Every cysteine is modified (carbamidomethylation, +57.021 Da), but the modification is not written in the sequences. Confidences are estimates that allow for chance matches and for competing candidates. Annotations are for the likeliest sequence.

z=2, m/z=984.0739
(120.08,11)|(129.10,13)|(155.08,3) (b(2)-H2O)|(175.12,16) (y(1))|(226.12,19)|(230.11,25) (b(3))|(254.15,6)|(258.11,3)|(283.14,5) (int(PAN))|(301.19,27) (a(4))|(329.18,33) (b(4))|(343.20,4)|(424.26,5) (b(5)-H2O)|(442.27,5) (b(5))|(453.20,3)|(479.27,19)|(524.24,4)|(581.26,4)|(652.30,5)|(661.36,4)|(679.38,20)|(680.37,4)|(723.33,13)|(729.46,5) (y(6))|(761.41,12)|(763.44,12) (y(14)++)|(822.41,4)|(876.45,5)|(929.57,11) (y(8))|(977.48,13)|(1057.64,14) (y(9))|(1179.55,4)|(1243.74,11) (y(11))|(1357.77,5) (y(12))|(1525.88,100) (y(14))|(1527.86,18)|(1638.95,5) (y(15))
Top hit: TAGVIPANSVQSISIQLLR (very high, 99%)
PTMs: none
Precursor mass error: +6.2 ppm
Intensity explained: 60%
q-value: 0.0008
Residues the ladder does not order: T1-G3, P6-A7, S9-V10, S12-I13, S14-L18

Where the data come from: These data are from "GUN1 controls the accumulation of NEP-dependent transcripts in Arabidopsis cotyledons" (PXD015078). Biological source: Arabidopsis thaliana. Experimental condition: strain: Col-0; genotype: wild type; material: seedlings (cotyledons); treatment: none (no lincomycin); time: 6 days after sowing; extract: soluble protein fraction. Digest: trypsin. Instrument | Q Exactive.